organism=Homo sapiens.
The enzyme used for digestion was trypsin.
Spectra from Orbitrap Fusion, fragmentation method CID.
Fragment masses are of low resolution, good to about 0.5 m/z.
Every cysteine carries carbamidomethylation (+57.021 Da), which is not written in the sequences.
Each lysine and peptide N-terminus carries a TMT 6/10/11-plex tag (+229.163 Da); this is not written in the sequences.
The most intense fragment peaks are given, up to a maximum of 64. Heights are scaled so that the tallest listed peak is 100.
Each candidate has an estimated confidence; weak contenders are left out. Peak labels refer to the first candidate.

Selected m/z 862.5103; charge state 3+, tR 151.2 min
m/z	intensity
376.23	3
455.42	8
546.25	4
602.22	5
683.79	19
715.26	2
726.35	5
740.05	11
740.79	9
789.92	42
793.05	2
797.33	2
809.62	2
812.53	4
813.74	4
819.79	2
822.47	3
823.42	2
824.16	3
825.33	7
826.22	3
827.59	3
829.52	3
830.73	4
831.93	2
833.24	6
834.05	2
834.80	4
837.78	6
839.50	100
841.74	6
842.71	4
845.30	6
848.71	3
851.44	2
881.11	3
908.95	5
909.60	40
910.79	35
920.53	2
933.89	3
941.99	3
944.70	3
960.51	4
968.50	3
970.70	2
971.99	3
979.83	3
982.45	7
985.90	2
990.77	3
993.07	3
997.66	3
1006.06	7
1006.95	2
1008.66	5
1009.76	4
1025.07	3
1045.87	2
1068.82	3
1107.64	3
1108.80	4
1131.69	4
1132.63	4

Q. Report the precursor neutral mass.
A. Result 2584.509 Da; calc: (m/z − 1.00728) × 3.

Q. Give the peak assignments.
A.
- y1, 376.23
- y5, 812.53
- y6, 909.60
- y6++, 455.42
- y7, 1008.66
- y8, 1107.64
- y12++, 809.62
- b6, 968.50
- b7, 1131.69
- b9++, 683.79
- b10++, 740.05
- b11++, 789.92

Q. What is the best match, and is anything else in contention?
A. SYLLVYYPHIVVPPLPEK, probability 99%

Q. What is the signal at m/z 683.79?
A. The m/z 683.79 peak is b9++, meaning the first 9 residues (SYLLVYYPH), charge 2+.

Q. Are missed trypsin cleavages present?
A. Missed cleavages: none.

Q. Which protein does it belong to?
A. Sorting nexin-4 (SNX4, O95219), residues 115 to 132.

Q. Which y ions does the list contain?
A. y1, y5, y6, y7, y8 and y12.